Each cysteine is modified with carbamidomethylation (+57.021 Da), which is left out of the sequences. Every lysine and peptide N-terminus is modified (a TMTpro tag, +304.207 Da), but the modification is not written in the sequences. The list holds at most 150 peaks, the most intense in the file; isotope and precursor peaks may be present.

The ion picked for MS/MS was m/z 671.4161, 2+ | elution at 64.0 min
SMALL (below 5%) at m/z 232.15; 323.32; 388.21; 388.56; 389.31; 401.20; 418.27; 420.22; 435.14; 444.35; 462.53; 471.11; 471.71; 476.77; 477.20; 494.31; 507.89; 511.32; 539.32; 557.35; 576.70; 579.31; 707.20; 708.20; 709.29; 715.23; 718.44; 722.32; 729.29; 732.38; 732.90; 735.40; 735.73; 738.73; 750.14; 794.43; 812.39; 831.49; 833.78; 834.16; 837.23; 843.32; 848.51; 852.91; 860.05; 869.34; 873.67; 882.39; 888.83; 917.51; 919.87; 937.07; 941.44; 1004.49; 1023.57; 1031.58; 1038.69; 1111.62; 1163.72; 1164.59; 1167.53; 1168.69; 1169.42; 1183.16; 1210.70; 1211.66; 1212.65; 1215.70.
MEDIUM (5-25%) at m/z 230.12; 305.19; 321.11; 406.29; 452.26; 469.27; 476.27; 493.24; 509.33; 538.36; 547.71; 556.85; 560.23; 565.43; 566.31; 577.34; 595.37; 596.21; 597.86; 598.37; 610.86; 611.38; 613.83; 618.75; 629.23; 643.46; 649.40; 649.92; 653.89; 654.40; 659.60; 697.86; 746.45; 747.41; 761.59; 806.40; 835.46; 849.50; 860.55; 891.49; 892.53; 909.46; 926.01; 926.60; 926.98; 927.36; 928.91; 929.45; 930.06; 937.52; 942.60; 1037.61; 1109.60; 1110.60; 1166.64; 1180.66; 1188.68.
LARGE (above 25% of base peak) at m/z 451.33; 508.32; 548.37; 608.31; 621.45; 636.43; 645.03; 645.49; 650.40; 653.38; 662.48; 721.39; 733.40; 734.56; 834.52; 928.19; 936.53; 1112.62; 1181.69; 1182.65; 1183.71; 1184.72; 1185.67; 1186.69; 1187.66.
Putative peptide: TSDLLGK (near certain, 99%)
Precursor mass error: +1.2 ppm | Explained intensity: 30% | Bond coverage: 6 of 6 | Residues whose order the peaks leave open: none
Identified fragments:
451.33: y1
508.32: y2
621.45: y3
734.56: y4
849.50: y5
936.53: y6
406.29: b1
493.24: b2
608.31: b3
721.39: b4
834.52: b5
891.49: b6
831.49: y5-H2O
476.27: b2-NH3
662.48: precursor-H2O²⁺
452.26: y1+i
509.33: y2+i
722.32: b4+i
735.40: y4+i
835.46: b5+i
892.53: b6+i

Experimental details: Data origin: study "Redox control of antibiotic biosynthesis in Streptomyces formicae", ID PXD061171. The biological source of the sample is Streptomyces formicae. The sample: material: whole-cell biomass; medium: SFM agar; time: 5 days growth. Enzyme: trypsin. Recorded with CID fragmentation (instrument: Orbitrap Eclipse). The fragment scans are low resolution (about ±0.5 m/z).